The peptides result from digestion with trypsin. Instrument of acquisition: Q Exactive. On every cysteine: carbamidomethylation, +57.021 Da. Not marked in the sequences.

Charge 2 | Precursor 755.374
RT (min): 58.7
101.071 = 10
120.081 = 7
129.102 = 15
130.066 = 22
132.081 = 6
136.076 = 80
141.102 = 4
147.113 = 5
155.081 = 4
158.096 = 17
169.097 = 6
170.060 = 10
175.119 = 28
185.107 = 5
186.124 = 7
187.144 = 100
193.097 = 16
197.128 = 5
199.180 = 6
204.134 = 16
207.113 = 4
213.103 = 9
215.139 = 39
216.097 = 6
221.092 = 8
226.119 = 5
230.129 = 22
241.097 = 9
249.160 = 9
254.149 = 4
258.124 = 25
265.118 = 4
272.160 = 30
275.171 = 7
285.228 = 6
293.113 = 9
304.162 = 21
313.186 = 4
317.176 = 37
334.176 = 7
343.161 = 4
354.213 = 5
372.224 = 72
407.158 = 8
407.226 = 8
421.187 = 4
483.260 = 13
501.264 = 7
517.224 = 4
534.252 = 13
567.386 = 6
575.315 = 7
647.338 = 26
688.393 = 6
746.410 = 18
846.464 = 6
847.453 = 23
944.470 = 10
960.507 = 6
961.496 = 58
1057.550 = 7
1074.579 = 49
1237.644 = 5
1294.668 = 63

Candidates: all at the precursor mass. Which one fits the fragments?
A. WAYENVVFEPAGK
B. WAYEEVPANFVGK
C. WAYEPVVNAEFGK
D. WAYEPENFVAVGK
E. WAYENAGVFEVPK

A - WAYENVVFEPAGK. Matching the b and y ions to the spectrum gives 9 for A, 5 for B, 5 for C, 5 for D and 5 for E.

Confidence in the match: very high
Annotation: 136.076 = immonium Y | 372.224 = y4+ | 258.124 = b2+ | 230.129 = a2+ | 204.134 = y2+ | 129.102 = y1-H2O+ | 483.260 = y5-H2O+ | 407.158 = int. YEN | 275.171 = y3+ | 186.124 = y2-H2O+ | 120.081 = immonium F | 501.264 = y5+ | 960.507 = y9+ | 846.464 = y8+ | 354.213 = y4-H2O+ | 147.113 = y1+ | 226.119 = int. PAG | 313.186 = int. NVV | 343.161 = int. ENV | 421.187 = b3+
Likely co-fragmented peptide: TLGYLNTVLTEER (2+), giving 175.119 = y1+ | 215.139 = b2+ | 272.160 = b3+ | 304.162 = y2+ | 534.252 = y4+ | 647.338 = y5+ | 847.453 = y7+ | 961.496 = y8+ | 1074.579 = y9+ | 1237.644 = y10+ | 1294.668 = y11+